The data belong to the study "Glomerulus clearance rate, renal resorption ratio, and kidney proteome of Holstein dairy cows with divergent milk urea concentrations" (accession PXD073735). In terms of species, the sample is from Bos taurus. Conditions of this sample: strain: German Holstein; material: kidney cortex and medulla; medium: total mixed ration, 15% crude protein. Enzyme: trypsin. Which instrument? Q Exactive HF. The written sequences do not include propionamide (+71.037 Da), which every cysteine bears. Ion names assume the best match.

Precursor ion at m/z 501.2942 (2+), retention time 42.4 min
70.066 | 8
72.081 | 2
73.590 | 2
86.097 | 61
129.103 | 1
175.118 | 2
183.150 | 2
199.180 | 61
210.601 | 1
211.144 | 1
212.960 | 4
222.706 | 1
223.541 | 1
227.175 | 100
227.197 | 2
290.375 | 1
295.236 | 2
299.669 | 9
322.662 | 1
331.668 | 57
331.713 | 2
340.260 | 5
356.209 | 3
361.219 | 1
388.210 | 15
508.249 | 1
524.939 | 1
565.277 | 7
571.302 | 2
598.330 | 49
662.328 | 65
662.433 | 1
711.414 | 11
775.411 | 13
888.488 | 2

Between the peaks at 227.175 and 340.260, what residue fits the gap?
A difference of 113.085 is observed; it matches leucine or isoleucine (L/I), residue mass 113.084.

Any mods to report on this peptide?
Yes. Mods: oxidation on M6.

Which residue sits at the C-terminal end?
It is arginine (R).

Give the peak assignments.
y1 (175.118), y3 (361.219), y4 (508.249), y5 (565.277), y6 (662.328), y6(2+) (331.668), y7 (775.411), y7(2+) (388.210), y8 (888.488), b2 (227.175), b3 (340.260), y6-64 (598.330), y6-64(2+) (299.669), y6-18(2+) (322.662), y7-64 (711.414), y7-64(2+) (356.209), a2 (199.180), LP-28 internal (183.150), LP internal (211.144), immonium P (70.066), immonium V (72.081), immonium L/I (86.097)

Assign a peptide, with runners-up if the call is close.
ILLPGM[Oxidation]VSR
Confidence in the match: 99%

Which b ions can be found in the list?
b2 and b3.

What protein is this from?
17beta-estradiol 17-dehydrogenase (LOC508455, Q2KIL9), residues 185 to 193; number of other genes with the same peptide: 1.

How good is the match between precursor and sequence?
m/z calculated: 501.2942. Resulting error: -0.1 ppm.

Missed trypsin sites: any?
Missed cleavages: none.